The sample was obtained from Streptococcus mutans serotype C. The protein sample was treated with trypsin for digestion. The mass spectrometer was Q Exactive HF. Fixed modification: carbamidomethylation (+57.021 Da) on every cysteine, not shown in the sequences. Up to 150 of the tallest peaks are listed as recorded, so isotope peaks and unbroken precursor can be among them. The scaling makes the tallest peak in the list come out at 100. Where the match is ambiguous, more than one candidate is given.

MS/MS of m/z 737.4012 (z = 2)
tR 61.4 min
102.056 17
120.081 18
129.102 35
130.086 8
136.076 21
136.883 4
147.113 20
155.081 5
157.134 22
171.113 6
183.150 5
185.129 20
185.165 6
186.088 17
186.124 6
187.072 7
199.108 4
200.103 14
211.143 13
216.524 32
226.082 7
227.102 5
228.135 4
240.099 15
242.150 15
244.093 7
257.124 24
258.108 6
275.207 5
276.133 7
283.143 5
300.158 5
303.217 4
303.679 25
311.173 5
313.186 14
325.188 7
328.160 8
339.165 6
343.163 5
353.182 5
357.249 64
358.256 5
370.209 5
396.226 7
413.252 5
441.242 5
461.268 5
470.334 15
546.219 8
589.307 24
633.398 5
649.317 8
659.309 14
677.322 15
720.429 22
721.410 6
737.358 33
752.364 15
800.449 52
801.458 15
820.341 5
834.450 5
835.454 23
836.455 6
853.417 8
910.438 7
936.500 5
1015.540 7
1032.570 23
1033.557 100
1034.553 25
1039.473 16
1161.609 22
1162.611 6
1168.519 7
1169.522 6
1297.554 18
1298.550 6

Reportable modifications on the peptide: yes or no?
Yes, it bears deamidation on N8.

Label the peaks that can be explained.
147.11 y1 +K; 357.25 y3 +PL; 470.33 y4 +L; 633.40 y5 +Y; 720.43 y6 +S; 835.45 y7 +N(+0.98); 936.50 y8 +T; 1033.56 y9 +P; 1161.61 y11 +GA; 185.13 b2 +LA; 313.19 b3 +Q; 370.21 b4 +G; 441.24 b5 +A; 129.10 y1-H2O; 130.09 y1-NH3; 1015.54 y9-H2O; 353.18 b4-NH3; 157.13 a2; 413.25 a5; 257.12 AQG internal; 328.16 AQGA internal; 136.08 immonium Y; 358.26 y3 isotope; 836.46 y7 isotope; 1034.55 y9 isotope; 1162.61 y11 isotope

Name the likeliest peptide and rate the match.
LAQGAPTN(+0.98)SYLPLK
Estimated confidence: 98%

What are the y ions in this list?
y1, y3, y4, y5, y6, y7, y8, y9 and y11.

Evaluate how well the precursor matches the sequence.
m/z (calc) = 737.4010; error = +0.2 ppm.

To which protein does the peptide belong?
Protein translocase subunit SecY (secY, A0AAX1K0Z6), residues 250 to 263.

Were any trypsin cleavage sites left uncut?
No, none.